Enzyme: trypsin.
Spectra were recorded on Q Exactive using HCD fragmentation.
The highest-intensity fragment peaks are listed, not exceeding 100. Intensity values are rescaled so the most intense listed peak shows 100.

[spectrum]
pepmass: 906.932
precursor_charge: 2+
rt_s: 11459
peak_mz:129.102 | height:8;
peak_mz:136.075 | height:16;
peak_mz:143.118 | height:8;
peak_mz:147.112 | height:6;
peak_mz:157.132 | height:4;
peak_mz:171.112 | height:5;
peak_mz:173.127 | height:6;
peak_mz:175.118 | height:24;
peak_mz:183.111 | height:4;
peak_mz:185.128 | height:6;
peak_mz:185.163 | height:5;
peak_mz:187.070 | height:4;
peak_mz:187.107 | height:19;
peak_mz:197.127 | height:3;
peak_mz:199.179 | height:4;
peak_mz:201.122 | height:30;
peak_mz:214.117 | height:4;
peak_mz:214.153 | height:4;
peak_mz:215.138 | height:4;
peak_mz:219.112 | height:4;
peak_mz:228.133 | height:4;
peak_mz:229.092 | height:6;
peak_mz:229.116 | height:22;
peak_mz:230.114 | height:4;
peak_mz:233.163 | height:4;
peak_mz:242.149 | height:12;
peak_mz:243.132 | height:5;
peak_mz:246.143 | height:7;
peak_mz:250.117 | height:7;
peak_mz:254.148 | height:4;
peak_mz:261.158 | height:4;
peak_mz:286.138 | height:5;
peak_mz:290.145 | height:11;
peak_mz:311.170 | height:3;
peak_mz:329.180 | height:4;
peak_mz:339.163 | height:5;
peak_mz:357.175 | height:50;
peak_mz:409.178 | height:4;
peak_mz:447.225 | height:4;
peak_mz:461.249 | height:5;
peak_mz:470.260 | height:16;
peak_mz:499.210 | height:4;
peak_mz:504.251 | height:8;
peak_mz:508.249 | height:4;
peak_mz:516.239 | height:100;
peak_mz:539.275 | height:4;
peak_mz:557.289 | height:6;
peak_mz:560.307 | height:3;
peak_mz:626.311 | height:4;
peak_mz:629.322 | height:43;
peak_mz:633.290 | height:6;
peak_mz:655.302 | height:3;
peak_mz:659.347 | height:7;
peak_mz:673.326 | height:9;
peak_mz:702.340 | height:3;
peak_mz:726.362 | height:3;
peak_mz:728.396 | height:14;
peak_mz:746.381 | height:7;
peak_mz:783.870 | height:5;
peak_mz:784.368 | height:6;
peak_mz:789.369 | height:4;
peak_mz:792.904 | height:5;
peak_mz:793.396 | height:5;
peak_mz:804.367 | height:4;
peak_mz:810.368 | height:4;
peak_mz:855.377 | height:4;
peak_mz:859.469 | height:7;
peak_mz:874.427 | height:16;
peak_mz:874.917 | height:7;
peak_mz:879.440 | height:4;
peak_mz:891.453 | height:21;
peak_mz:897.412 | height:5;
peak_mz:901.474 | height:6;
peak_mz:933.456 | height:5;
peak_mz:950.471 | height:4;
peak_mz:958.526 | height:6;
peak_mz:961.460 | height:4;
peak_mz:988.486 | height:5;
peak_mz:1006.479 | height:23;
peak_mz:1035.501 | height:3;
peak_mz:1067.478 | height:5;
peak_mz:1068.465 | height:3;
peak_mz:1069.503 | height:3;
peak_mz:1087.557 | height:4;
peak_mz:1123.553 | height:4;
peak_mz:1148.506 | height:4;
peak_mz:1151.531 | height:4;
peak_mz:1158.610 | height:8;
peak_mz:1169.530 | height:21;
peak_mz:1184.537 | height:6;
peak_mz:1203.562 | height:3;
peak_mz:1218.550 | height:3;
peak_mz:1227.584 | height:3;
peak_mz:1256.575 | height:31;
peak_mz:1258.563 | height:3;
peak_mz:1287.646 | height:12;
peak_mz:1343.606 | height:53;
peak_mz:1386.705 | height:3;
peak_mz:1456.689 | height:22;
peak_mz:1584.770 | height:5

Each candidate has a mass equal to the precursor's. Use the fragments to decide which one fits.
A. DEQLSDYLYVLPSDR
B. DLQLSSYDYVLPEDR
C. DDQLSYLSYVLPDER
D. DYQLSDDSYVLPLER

It's B: DLQLSSYDYVLPEDR.

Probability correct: 0.99
Assignments: 136.075 Imm-Y, 175.118 y1, 201.122 a2, 214.153 int. LQ-CO, 229.116 b2, 242.149 int. LQ, 290.145 y2, 329.180 a3, 339.163 b3-H2O, 357.175 b3, 470.260 b4, 499.210 y4-NH3, 516.239 y4, 539.275 b5-H2O, 557.289 b5, 626.311 b6-H2O, 629.322 y5, 728.396 y6, 783.870 y13-H2O++, 784.368 y13-NH3++, 789.369 b7-H2O, 874.427 y7-NH3, 891.453 y7, 1006.479 y8, 1151.531 y9-H2O, 1184.537 b10, 1256.575 y10, 1343.606 y11, 1456.689 y12